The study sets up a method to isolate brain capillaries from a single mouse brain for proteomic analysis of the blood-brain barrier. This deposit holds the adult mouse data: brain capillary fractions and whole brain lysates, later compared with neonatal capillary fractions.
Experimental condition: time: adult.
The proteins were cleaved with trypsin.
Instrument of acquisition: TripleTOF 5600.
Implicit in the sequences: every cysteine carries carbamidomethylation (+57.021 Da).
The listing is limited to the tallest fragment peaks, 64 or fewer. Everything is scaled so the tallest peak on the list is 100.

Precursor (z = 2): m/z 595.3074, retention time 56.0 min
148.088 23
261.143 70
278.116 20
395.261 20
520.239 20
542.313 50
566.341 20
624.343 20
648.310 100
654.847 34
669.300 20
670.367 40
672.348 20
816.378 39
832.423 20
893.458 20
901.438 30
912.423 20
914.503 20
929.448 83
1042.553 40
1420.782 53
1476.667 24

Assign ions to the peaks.
y(2) +LE 261.143, y(5) +PAI 542.313, y(6) +Q 670.367, b(2) +NY 278.116, b(4) +LE 520.239, b(5) +Q 648.310, b(7) +PA 816.378, b(9) +IL 1042.553, int(PAIL) 395.261

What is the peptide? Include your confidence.
NYLEQPAILE, very strong